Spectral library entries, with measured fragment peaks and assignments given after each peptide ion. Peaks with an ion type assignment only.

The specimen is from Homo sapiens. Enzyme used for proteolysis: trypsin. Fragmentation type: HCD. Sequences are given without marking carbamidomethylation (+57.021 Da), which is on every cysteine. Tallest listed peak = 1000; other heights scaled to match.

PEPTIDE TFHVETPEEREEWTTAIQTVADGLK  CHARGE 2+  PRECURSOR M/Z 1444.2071
(110.071) 178 H immonium, (147.113) 170 y1+, (317.218) 1000 y3+, (386.181) 698 b3+, (432.244) 314 y4+, (485.250) 379 b4+, (503.281) 635 y5+, (602.350) 286 y6+, (614.291) 496 b5+, (697.326) 176 b6-H2O+
(703.395) 305 y7+, (715.340) 474 b6+, (814.433) 156 y8-NH3+, (831.456) 373 y8+, (944.543) 197 y9+, (1028.987) 152 b17++, (1093.017) 179 b18++, (1134.533) 229 b19-H2O++, (1143.537) 154 b19++, (1184.073) 181 b20-H2O++
(1184.555) 215 b20-NH3++, (1286.110) 953 b22++, (1314.621) 256 b23++, (1320.154) 259 y23++, (1371.160) 306 b24++, (1403.734) 144 y13+, (1435.203) 690 precursor-H2O++, (1484.667) 255 b12+, (1670.740) 152 b13+, (2056.966) 302 b17+
(2173.080) 182 y19+, (2274.116) 167 y20+, (2385.133) 183 b20+, (2571.182) 244 b22+
Confidence in the match: near certain

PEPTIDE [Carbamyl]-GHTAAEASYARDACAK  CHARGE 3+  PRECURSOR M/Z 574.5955
(147.113) 372 y1+, (210.098) 200 a2+, (238.093) 486 b2+, (339.142) 229 b3+, (568.590) 701 precursor-H2O+++, (621.285) 219 y11++, (656.801) 415 y12++, (692.322) 500 y13++, (742.843) 1000 y14++, (791.386) 125 y7+
(1041.483) 203 y9+, (1112.505) 205 y10+
Confidence in the match: near certain

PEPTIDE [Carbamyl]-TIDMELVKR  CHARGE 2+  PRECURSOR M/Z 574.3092
(104.053) 70 M immonium, (117.066) 34 a1+, (145.060) 273 b1+, (175.119) 385 y1+, (219.079) 63 int DM-CO, (229.117) 67 int ID, (240.133) 191 b2-H2O+, (247.074) 34 int DM, (286.188) 35 y2-NH3+, (303.214) 98 y2+
(373.172) 168 b3+, (376.116) 70 int DME, (388.227) 114 y6++, (402.280) 158 y3+, (445.740) 115 y7++, (489.202) 76 int IDME, (502.279) 54 y8++, (504.210) 33 b4+, (515.365) 357 y4+, (644.406) 380 y5+
(775.448) 456 y6+, (873.448) 36 y7-NH3+, (890.475) 1000 y7+, (1003.560) 131 y8+
Confidence in the match: near certain

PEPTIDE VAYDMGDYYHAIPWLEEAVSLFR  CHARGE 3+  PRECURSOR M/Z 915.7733
(136.076) 429 Y immonium, (143.118) 250 a2+, (171.113) 349 b2+, (175.119) 73 y1+, (256.144) 185 int PW-CO, (279.097) 107 int YD, (284.139) 286 int PW, (322.187) 91 y2+, (350.135) 88 int AYD, (397.222) 102 int IPW
(449.203) 130 b4+, (522.302) 234 y4+, (526.266) 77 int PWLE, (621.371) 202 y5+, (643.759) 75 b11++, (673.858) 327 y11++, (692.408) 257 y6+, (950.492) 495 y8+, (1063.576) 370 y9+, (1083.533) 105 y18++
(1149.047) 82 y19++, (1206.572) 103 y20++, (1286.517) 130 b11+, (1346.711) 1000 y11+, (1399.597) 264 b12+, (1459.793) 98 y12+
Confidence in the match: near certain